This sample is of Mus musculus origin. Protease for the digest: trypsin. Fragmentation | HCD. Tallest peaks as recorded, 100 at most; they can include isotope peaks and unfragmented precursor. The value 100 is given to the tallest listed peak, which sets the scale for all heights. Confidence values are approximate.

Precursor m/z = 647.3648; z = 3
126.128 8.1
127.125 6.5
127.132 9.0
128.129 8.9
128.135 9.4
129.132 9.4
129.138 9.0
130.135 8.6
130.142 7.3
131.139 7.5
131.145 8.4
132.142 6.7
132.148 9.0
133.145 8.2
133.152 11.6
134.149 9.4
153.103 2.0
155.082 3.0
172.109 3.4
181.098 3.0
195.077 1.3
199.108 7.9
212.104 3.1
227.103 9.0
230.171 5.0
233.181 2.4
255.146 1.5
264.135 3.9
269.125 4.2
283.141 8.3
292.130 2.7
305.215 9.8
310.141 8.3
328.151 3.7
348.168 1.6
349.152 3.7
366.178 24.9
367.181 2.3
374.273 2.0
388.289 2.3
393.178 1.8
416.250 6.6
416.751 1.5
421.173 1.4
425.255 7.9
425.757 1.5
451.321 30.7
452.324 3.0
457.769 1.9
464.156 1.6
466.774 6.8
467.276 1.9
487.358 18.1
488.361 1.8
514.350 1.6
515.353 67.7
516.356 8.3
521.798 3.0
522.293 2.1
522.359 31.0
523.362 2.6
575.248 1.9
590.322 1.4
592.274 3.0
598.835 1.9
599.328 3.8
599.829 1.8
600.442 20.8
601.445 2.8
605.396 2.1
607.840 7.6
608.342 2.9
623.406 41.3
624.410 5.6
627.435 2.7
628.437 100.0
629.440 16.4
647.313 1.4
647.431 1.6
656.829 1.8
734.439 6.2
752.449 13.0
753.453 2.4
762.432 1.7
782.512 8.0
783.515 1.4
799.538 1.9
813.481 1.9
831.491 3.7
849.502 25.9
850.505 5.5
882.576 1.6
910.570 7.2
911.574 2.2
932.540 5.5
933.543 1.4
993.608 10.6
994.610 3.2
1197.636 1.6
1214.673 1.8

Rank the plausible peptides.
(+304.21)-PLLPGQT(+79.97)PETAK(+304.21) (confidence 99%)

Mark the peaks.
451.32 is y1; 522.36 is y2; 623.41 is y3; 752.45 is y4; 849.50 is y5; 425.26 is y5^2; 656.83 is y9^2; 515.35 is b2; 628.44 is b3; 782.51 is b5; 910.57 is b6; 605.40 is y3-18; 734.44 is y4-18; 831.49 is y5-18; 416.25 is y5-18^2; 932.54 is y6-98; 466.77 is y6-98^2; 1214.67 is y9-98; 607.84 is y9-98^2; 993.61 is b7-98; 374.27 is a1; 487.36 is a2; 600.44 is a3; 882.58 is a6; 155.08 is internal PG; 199.11 is internal PE-28; 227.10 is internal PE; 283.14 is internal PGQ; 310.14 is internal PET-18; 328.15 is internal PET; 464.16 is internal PGQT(+79.97); 305.22 is whole tag; 126.13 is reporter ion; 127.13 is reporter ion; 127.13 is reporter ion; 128.13 is reporter ion; 128.14 is reporter ion; 129.13 is reporter ion; 129.14 is reporter ion; 130.14 is reporter ion; 130.14 is reporter ion; 131.14 is reporter ion; 131.15 is reporter ion; 132.14 is reporter ion; 132.15 is reporter ion; 133.15 is reporter ion; 133.15 is reporter ion; 134.15 is reporter ion; 416.75 is y5-18^2 M+1; 425.76 is y5^2 M+1; 452.32 is y1 M+1; 467.28 is y6-98^2 M+1; 488.36 is a2 M+1; 516.36 is b2 M+1; 523.36 is y2 M+1; 601.45 is a3 M+1; 608.34 is y9-98^2 M+1; 624.41 is y3 M+1; 629.44 is b3 M+1; 753.45 is y4 M+1; 783.52 is b5 M+1; 850.51 is y5 M+1; 911.57 is b6 M+1; 933.54 is y6-98 M+1; 994.61 is b7-98 M+1

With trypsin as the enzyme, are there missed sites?
It has none.

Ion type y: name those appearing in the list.
y1, y2, y3, y4, y5 and y9.

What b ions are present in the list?
b2, b3, b5 and b6.